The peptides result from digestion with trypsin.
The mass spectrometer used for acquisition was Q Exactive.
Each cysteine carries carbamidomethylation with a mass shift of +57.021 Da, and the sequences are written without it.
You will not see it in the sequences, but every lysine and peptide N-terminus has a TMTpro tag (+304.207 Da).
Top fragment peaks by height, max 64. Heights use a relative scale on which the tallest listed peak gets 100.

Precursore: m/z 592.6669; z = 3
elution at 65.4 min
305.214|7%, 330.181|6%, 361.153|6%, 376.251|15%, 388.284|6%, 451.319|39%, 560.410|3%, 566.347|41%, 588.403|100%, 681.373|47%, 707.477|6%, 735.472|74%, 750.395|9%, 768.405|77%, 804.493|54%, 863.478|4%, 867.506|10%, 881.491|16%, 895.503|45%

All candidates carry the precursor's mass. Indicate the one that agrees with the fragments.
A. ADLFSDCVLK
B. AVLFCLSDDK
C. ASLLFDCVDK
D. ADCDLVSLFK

B, which is AVLFCLSDDK.

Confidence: confident
Fragment annotation: [(588.403, "b3"), (768.405, "y4"), (735.472, "b4"), (681.373, "y3"), (895.503, "b5"), (566.347, "y2"), (451.319, "y1"), (881.491, "y5"), (376.251, "b1"), (867.506, "a5"), (750.395, "y4-H2O"), (305.214, "cleaved tag"), (707.477, "a4"), (361.153, "int. CLS"), (863.478, "y5-H2O"), (560.410, "a3")]